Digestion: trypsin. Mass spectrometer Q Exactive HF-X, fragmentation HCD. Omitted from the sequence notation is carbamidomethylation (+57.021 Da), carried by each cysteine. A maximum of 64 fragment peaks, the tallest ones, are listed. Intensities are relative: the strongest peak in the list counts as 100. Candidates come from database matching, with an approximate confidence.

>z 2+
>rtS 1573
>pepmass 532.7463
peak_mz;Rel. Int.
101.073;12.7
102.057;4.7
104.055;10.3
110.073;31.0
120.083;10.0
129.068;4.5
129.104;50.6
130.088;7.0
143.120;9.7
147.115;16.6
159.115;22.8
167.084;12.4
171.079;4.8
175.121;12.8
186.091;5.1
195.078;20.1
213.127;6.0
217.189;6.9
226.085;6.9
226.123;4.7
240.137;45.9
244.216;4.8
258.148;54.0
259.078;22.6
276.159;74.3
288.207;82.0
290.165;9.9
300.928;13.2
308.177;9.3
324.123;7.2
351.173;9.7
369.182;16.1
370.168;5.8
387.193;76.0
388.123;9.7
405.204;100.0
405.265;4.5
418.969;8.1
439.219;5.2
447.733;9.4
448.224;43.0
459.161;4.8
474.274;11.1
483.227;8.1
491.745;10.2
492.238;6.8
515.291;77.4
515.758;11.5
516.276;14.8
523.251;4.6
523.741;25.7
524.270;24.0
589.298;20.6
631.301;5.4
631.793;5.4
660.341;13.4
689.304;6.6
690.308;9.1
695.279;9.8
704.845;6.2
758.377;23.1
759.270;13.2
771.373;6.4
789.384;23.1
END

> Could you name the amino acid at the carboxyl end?
Arginine, symbol R.

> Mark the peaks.
175.121 -> y_1 +R | 288.207 -> y_2 +I | 474.274 -> y_4 +AD | 589.298 -> y_5 +D | 660.341 -> y_6 +A | 789.384 -> y_7 +E | 771.373 -> y_7-H2O | 259.078 -> b_2-NH3 | 388.123 -> b_3-NH3 | 459.161 -> b_4-NH3 | 759.270 -> b_7-H2O | 101.073 -> a_1 | 523.741 -> prec-H2O 2+ | 102.057 -> imm E | 104.055 -> imm M

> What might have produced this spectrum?
* QM[Oxidation]EADADIR (prob. 99%)

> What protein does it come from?
Trigger factor (tig, A0A4R9CHU2, Carnobacterium divergens), residues 348 to 356.